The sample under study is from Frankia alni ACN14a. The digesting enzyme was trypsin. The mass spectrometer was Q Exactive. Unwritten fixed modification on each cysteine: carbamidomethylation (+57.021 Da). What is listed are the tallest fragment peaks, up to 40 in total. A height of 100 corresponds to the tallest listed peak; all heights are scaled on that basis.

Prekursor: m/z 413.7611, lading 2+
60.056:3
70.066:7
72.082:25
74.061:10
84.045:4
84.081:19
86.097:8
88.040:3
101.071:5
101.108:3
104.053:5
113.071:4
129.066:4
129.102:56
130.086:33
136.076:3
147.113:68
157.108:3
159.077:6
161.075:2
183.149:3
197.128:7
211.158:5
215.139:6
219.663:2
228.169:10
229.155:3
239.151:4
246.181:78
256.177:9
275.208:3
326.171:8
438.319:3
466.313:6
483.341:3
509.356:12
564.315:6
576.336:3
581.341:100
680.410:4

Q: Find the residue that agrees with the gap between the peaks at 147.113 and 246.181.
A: They sit 99.068 apart, and that matches valine (V) (residue mass 99.068).

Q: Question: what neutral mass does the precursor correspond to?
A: Subtract 1.00728 from the m/z and multiply the result by 2: 825.508 Da.

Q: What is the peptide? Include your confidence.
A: RVPLDVK, 0.99

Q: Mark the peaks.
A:
Imm-P	70.07
Imm-V	72.08
Imm-K-NH3	84.08
Imm-L/I	86.10
Imm-D	88.04
Imm-K	101.11
y1-H2O	129.10
y1-NH3	130.09
y1	147.11
internal VP	197.13
y2-H2O	228.17
y2-NH3	229.16
b2-NH3	239.15
y2	246.18
b2	256.18
internal PLD	326.17
a4	438.32
b4	466.31
b5-NH3	564.32
b5	581.34
b6	680.41

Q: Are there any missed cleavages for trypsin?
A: Total missed: 1 (after R1).